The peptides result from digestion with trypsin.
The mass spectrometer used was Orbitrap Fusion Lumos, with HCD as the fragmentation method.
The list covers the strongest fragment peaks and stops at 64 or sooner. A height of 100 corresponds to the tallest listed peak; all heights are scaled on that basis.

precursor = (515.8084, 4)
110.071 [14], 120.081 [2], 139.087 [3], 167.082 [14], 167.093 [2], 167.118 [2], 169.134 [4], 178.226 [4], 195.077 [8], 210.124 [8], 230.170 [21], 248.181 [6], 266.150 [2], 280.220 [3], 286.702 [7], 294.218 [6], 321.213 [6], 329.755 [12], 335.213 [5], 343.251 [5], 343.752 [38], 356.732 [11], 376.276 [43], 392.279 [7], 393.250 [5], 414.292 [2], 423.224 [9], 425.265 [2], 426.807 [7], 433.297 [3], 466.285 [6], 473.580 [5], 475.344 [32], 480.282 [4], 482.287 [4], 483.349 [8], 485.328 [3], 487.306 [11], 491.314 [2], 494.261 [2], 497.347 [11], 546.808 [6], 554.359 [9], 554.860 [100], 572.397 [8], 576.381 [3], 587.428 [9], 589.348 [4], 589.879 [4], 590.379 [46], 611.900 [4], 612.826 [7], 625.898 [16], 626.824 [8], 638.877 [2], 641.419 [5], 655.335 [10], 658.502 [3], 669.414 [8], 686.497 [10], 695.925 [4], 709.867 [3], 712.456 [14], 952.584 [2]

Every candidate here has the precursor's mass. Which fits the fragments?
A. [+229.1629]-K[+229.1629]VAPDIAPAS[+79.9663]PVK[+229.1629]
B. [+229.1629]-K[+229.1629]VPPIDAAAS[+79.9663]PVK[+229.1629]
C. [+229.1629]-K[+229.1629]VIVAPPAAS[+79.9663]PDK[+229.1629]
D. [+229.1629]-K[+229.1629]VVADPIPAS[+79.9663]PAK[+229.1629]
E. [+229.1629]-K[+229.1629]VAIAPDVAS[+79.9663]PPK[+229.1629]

Choice B, [+229.1629]-K[+229.1629]VPPIDAAAS[+79.9663]PVK[+229.1629]. Matches among the b and y ions: 9 for A, 13 for B, 5 for C, 5 for D and 5 for E.

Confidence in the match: almost certain, 99%
Labelled peaks: 230.170: cleaved tag; 286.702: y3++; 294.218: b1++; 321.213: y4-H3PO4++; 343.752: b2++; 356.732: y5-H3PO4++; 376.276: y1; 392.279: b3++; 423.224: int PPID; 475.344: y2; 491.314: p-H3PO4++++; 494.261: int PPIDA; 497.347: b5++; 554.860: b6++; 572.397: y3; 587.428: b1; 590.379: b7++; 625.898: b8++; 638.877: y11-H3PO4++; 641.419: y4-H3PO4; 658.502: a2; 686.497: b2; 695.925: b10-H3PO4++; 712.456: y5-H3PO4